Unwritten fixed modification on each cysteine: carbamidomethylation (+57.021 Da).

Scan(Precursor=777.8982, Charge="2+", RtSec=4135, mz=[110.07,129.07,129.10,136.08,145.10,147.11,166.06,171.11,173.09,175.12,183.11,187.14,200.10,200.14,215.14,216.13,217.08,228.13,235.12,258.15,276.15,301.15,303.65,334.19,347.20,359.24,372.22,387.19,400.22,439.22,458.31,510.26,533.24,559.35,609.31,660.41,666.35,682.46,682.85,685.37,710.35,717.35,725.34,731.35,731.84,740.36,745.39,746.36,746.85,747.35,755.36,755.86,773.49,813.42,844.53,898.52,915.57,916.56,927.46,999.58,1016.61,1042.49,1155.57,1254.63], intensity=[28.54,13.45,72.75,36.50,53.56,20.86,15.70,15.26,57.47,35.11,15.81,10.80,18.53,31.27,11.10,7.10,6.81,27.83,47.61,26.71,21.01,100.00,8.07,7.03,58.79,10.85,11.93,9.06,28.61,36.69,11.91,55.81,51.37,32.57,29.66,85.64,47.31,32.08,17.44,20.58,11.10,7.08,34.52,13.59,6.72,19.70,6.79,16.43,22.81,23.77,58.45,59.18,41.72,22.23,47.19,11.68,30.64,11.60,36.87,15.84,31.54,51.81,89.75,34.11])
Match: TAQVLDNFGVAYEK
Match probability: 90%
Modified residues: none | Elemental formula: C70H107N17O23 | Error: +6.0 ppm | Share of listed intensity explained: 46% | Cleavages seen: 11 of 13 | Taxon: Streptococcus mutans | Neutral mass: 1553.782 Da | Stretches of unproven order: T1-A2, G9-V10
Annotation:
301.15,b3
1155.57,y10
129.10,y1-H2O
173.09,b2
510.26,y4
145.10,a2
1042.49,y9
666.35,y6
927.46,y8
439.22,y3
136.08,imm Y
725.34,b7-NH3
1254.63,y11
400.22,b4
228.13,GVA internal
258.15,y2-H2O
813.42,y7
276.15,y2
147.11,y1
682.85,y12-H2O++
372.22,a4
Likely also present: SKPHVNIGTIGHVDHGKTTLTAAITTVLAR, charge 4, m/z 777.94; its peaks: y1 175.12, b2 216.13, y3 359.24, y4 458.31, y5 559.35, y6 660.41, y7 773.49, y8 844.53, y10 1016.61

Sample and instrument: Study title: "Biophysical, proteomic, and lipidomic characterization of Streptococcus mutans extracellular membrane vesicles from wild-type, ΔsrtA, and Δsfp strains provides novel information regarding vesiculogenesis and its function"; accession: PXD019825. Species sampled: Streptococcus mutans serotype C. Conditions of this sample: material: cytoplasmic membrane; medium: Terleckyj defined medium; genotype: srtA deletion. Enzyme: trypsin. The mass spectrometer was Q Exactive HF.